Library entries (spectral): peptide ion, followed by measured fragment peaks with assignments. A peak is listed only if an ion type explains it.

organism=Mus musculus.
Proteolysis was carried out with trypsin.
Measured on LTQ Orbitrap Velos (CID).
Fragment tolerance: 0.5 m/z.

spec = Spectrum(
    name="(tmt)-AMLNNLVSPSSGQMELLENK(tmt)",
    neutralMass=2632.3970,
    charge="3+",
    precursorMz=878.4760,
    moz=[376.30, 473.34, 490.34, 601.36, 619.36, 620.42, 659.34, 715.47, 732.54, 733.47, 781.60, 825.12, 845.56, 846.56, 894.98, 974.57, 985.57, 986.56, 1008.25, 1072.64, 1129.83],
    abundance=[21, 8, 32, 13, 45, 12, 7, 12, 27, 11, 51, 64, 24, 14, 8, 14, 100, 69, 24, 88, 17],
    annotation=["y1", "y2-NH3", "y2", "y3-H2O", "y3", "y3+i", "b4", "y4-NH3", "y4", "y4+i", "y12^2", "y13^2", "y5", "y5+i", "b15^2", "y6", "b7", "b7+i", "b17^2", "b8 or b18^2", "b19^2"]
)
Estimated confidence: almost certain

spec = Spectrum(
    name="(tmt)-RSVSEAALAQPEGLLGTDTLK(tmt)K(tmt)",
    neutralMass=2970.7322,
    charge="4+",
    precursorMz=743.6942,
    moz=[376.29, 474.39, 522.44, 557.97, 577.57, 582.41, 611.11, 614.13, 622.06, 667.63, 670.66, 734.98, 817.22, 820.02, 865.71, 876.59, 929.81, 930.51, 931.47, 947.82, 965.15, 1043.58, 1044.50, 1114.62, 1115.63, 1242.66, 1243.59],
    abundance=[2, 8, 13, 22, 17, 2, 15, 10, 68, 11, 3, 6, 4, 5, 100, 4, 12, 4, 2, 4, 6, 4, 2, 7, 3, 7, 4],
    annotation=["y1", "y4^2", "b8^2", "b9^2", "y12^3", "y6^2", "y7^2", "y13-H2O^3", "b10^2", "y8^2", "b11^2", "b12^2", "y11^2", "b14^2", "y12^2", "b15^2", "y13^2", "b7", "b7+i", "y4", "y14^2", "b8", "b8+i", "b9", "b9+i", "b10", "b10+i"]
)
Estimated confidence: almost certain

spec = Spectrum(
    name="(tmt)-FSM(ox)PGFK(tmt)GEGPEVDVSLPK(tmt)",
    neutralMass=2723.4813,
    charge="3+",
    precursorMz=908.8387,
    moz=[473.37, 474.28, 673.40, 772.53, 773.52, 870.15, 887.76, 888.65, 977.29, 1057.80, 1070.29],
    abundance=[7, 1, 2, 5, 3, 4, 100, 13, 10, 6, 3],
    annotation=["y2", "y2+i", "y4", "y5", "y5+i", "b12^2", "y6", "y6+i", "b14^2", "y16^2", "b16^2"]
)
Estimated confidence: almost certain